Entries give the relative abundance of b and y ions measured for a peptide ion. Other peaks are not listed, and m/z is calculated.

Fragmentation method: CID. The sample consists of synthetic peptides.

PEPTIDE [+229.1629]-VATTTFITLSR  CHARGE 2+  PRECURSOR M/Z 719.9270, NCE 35
• 329.239 340 = b1
• 375.235 40 = y3
• 400.276 230 = b2
• 476.283 70 = y4
• 501.323 150 = b3
• 589.367 90 = y5
• 602.371 60 = b4
• 703.419 230 = b5
• 736.435 120 = y6
• 837.483 90 = y7
• 850.487 310 = b6
• 938.531 190 = y8
• 963.571 320 = b7
• 1039.578 400 = y9
• 1064.619 170 = b8
• 1110.615 1000 = y10
• 1177.703 30 = b9
• 1264.735 100 = b10

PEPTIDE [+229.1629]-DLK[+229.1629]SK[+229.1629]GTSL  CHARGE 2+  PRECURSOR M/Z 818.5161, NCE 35
• 345.197 60 = b1
• 458.281 20 = b2
• 589.879 80 = y7++
• 630.418 110 = b5++
• 646.421 1000 = y8++
• 658.929 60 = b6++
• 709.453 90 = b7++
• 734.461 50 = y5
• 752.969 110 = b8++
• 821.493 40 = y6
• 902.571 20 = b4
• 1178.751 40 = y7
• 1291.835 70 = y8

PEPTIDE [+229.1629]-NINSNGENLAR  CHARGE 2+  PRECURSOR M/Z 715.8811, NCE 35
• 246.156 50 = y2
• 330.177 10 = y6++
• 344.213 670 = b1
• 359.240 140 = y3
• 430.715 70 = y8++
• 457.297 470 = b2
• 473.283 950 = y4
• 544.278 50 = y10++
• 571.340 470 = b3
• 602.326 70 = y5
• 658.372 250 = b4
• 659.347 350 = y6
• 772.415 300 = b5
• 773.390 300 = y7
• 829.437 140 = b6
• 860.422 340 = y8
• 958.479 1000 = b7
• 974.465 820 = y9
• 1072.522 440 = b8
• 1087.549 430 = y10
• 1185.606 270 = b9
• 1256.643 400 = b10

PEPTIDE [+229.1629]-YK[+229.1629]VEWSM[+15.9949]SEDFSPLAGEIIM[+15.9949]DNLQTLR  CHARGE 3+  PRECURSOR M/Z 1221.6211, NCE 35
• 389.251 50 = y3
• 489.805 50 = b4++
• 517.309 100 = y4
• 560.295 50 = y9++
• 626.361 50 = b6++
• 630.393 100 = y5
• 743.394 50 = b8++
• 744.436 300 = y6
• 745.388 100 = y13++
• 750.491 50 = b2
• 807.916 50 = b9++
• 850.456 250 = y15++
• 859.463 250 = y7
• 865.429 600 = b10++
• 893.972 100 = y16++
• 938.963 250 = b11++
• 967.506 100 = y17++
• 978.602 150 = b4
• 982.479 950 = b12++
• 1006.499 350 = y8
• 1025.020 100 = y18++
• 1031.006 50 = b13++
• 1087.548 500 = b14++
• 1089.541 100 = y19++
• 1119.583 400 = y9
• 1123.066 1000 = b15++
• 1133.057 50 = y20++
• 1151.577 300 = b16++
• 1164.682 300 = b5
• 1206.575 100 = y21++
• 1232.667 200 = y10
• 1251.714 100 = b6
• 1272.640 500 = b18++
• 1329.182 500 = b19++
• 1343.130 100 = y23++
• 1361.709 200 = y11
• 1398.749 150 = b7
• 1402.700 500 = b20++
• 1418.731 500 = y12
• 1457.186 50 = y25++
• 1460.214 250 = b21++
• 1489.768 450 = y13
• 1517.235 50 = b22++
• 1573.777 50 = b23++
• 1602.852 100 = y14
• 1614.824 100 = b9
• 1635.815 250 = y26++
• 1637.806 300 = b24++
• 1688.330 100 = b25++
• 1699.905 400 = y15
• 1729.851 100 = b10
• 1744.872 250 = b26++
• 1786.937 100 = y16
• 1876.919 50 = b11
• 1934.005 100 = y17
• 1963.951 200 = b12

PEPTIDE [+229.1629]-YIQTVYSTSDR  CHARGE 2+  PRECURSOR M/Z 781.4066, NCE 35
• 290.146 30 = y2
• 364.664 20 = y6++
• 377.178 70 = y3
• 393.234 770 = b1
• 478.226 210 = y4
• 506.318 540 = b2
• 565.258 200 = y5
• 585.293 10 = y10++
• 634.376 420 = b3
• 728.321 480 = y6
• 735.424 400 = b4
• 827.389 230 = y7
• 834.492 680 = b5
• 928.437 470 = y8
• 997.556 540 = b6
• 1056.496 780 = y9
• 1084.588 240 = b7
• 1169.580 860 = y10
• 1185.635 220 = b8
• 1272.667 30 = b9
• 1387.694 1000 = b10

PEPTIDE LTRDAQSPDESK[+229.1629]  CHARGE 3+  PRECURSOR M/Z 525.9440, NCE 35
• 296.679 20 = y3++
• 343.185 30 = b6++
• 371.240 20 = b3
• 376.276 210 = y1
• 386.701 60 = b7++
• 402.719 1000 = y5++
• 435.227 50 = b8++
• 446.235 410 = y6++
• 463.308 330 = y2
• 486.267 20 = b4
• 492.741 140 = b9++
• 510.264 70 = y7++
• 545.783 10 = y8++
• 557.304 330 = b5
• 592.350 180 = y3
• 600.778 190 = b11++
• 603.296 20 = y9++
• 681.347 50 = y10++
• 685.363 190 = b6
• 707.377 60 = y4
• 772.395 380 = b7
• 804.430 70 = y5
• 891.462 10 = y6
• 984.474 20 = b9

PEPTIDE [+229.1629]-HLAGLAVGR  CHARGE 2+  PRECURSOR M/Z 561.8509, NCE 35
• 175.119 200 = y1
• 201.627 22 = y4++
• 232.140 33 = y2
• 286.679 11 = y6++
• 304.690 67 = b4++
• 331.209 44 = y3
• 361.232 300 = b5++
• 367.229 478 = b1
• 396.750 422 = b6++
• 402.246 100 = y4
• 446.284 44 = b7++
• 474.795 67 = b8++
• 480.313 411 = b2
• 515.330 44 = y5
• 551.350 222 = b3
• 572.352 289 = y6
• 608.372 211 = b4
• 643.389 689 = y7
• 721.456 211 = b5
• 756.473 1000 = y8
• 792.493 311 = b6
• 891.561 211 = b7
• 948.583 322 = b8

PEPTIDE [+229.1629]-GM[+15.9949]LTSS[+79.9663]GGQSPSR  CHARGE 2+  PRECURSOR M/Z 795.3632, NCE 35
• 262.151 20 = y2
• 287.192 30 = b1
• 316.162 10 = y6++
• 344.672 40 = y7++
• 359.204 210 = y3
• 428.171 40 = y8++
• 434.227 50 = b2
• 446.236 320 = y4
• 522.211 40 = y10++
• 547.311 100 = b3
• 574.294 60 = y5
• 631.316 130 = y6
• 648.359 210 = b4
• 652.271 40 = y12++
• 688.337 1000 = y7
• 735.391 190 = b5
• 855.336 50 = y8
• 902.389 40 = b6
• 942.368 120 = y9
• 1016.432 70 = b8
• 1043.415 70 = y10
• 1144.491 190 = b9
• 1156.499 50 = y11
• 1231.523 80 = b10
• 1303.535 20 = y12
• 1328.575 10 = b11
• 1415.608 80 = b12

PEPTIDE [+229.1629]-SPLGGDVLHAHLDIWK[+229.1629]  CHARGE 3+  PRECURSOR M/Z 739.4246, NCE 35
• 317.202 110 = b1
• 376.276 350 = y1
• 395.737 20 = y4++
• 520.808 190 = y6++
• 527.339 70 = b3
• 553.314 540 = b9++
• 556.327 90 = y7++
• 562.355 630 = y2
• 584.361 40 = b4
• 588.832 700 = b10++
• 624.856 200 = y8++
• 641.382 50 = b5
• 657.362 430 = b11++
• 675.439 590 = y3
• 681.398 950 = y9++
• 713.904 420 = b12++
• 730.932 370 = y10++
• 756.409 520 = b6
• 771.417 1000 = b13++
• 788.446 90 = y11++
• 790.466 780 = y4
• 816.957 250 = y12++
• 827.959 580 = b14++
• 845.467 80 = y13++
• 855.477 270 = b7
• 902.009 30 = y14++
• 903.550 580 = y5
• 920.999 310 = b15++
• 950.536 400 = y15++
• 968.561 410 = b8
• 1040.609 340 = y6
• 1105.620 140 = b9
• 1111.646 190 = y7
• 1176.657 120 = b10
• 1248.705 40 = y8

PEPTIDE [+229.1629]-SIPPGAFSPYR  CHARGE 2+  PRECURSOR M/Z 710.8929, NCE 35
• 317.202 290 = b1
• 430.286 420 = b2
• 435.235 30 = y3
• 447.727 20 = y8++
• 496.253 110 = y9++
• 522.267 20 = y4
• 527.339 20 = b3
• 669.336 30 = y5
• 681.413 30 = b5
• 740.373 10 = y6
• 752.450 30 = b6
• 797.394 30 = y7
• 894.447 90 = y8
• 899.519 40 = b7
• 986.551 110 = b8
• 991.500 1000 = y9
• 1104.584 70 = y10
• 1246.667 30 = b10